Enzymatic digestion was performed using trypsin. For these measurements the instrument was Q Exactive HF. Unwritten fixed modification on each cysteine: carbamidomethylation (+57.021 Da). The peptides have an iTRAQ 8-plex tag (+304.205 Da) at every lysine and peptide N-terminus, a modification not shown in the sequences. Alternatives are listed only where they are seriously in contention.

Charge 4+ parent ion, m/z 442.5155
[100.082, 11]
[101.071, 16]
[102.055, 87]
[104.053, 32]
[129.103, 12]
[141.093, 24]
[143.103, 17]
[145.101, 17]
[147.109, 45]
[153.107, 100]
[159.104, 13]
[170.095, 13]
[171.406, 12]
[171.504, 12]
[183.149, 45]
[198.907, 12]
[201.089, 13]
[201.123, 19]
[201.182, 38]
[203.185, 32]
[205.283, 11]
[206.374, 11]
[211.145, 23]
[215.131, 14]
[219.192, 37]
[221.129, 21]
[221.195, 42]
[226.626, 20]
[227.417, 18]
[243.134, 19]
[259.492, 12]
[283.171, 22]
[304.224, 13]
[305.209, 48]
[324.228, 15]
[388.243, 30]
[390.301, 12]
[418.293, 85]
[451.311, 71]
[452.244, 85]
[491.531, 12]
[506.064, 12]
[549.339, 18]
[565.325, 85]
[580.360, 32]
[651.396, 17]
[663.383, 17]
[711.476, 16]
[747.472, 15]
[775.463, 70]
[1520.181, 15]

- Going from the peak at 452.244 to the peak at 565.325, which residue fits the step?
  It works out to 113.081, which fits leucine or isoleucine (L/I) (residue mass 113.084).

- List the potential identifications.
  M[Oxidation]LPLLEVAEK (secure, 99%)

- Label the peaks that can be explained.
  Imm-E = 102.055 | Imm-M = 104.053 | cleaved tag = 305.209 | int(LPL) = 324.228 | y(1) = 451.311 | b(1) = 452.244 | b(2) = 565.325 | y(2) = 580.360 | y(3) = 651.396 | a(4) = 747.472 | b(4) = 775.463

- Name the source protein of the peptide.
  non-specific serine/threonine protein kinase (HIPK1, A0A8C2RDW3), residues 1125 to 1134; the same sequence is also encoded elsewhere (other genes: 1).

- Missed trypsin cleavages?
  Missed cleavages: none.

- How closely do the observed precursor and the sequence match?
  Computed m/z 442.5191, giving -8.1 ppm error.

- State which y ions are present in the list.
  y1, y2 and y3.